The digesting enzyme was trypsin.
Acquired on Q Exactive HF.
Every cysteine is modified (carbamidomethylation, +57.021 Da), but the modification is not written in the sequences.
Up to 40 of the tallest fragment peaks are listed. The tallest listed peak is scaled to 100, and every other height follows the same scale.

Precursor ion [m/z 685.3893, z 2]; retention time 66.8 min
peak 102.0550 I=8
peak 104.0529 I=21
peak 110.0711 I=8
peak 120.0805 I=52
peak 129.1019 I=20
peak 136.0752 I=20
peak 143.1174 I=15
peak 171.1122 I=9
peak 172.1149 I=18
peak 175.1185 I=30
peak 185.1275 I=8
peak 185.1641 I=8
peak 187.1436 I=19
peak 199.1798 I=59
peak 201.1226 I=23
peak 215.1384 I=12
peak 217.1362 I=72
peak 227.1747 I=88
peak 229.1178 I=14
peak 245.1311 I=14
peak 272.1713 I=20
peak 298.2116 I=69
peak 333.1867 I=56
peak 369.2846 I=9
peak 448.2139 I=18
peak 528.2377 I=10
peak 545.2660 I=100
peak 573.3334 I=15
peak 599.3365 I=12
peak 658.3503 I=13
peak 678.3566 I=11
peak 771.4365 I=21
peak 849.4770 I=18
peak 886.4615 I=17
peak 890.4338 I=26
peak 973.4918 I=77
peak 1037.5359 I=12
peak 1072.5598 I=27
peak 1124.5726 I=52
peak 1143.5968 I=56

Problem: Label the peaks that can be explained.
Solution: y1 +R at 175.1185, y3 +GT at 333.1867, y4 +N[Deamidated] at 448.2139, y5 +P at 545.2660, y6 +L at 658.3503, y7 +L at 771.4365, y8 +D at 886.4615, y9 +S at 973.4918, y10 +V at 1072.5598, y11 +A at 1143.5968, b2 +IL at 227.1747, b3 +A at 298.2116, b6 +VSD at 599.3365, y5-NH3 at 528.2377, a2 at 199.1798, int. AV-CO at 143.1174, int. AV at 171.1122, int. LA at 185.1275, int. DL-CO at 201.1226, int. DL at 229.1178

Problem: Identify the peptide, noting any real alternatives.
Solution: ILAVSDLLPN[Deamidated]GTR, confident, 98%

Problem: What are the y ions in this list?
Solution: y1, y3, y4, y5, y6, y7, y8, y9, y10 and y11.

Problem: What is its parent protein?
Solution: Pyruvate carboxylase (LOC116302224, A0A6P8IKJ8, Actinia tenebrosa), residues 1078 to 1090.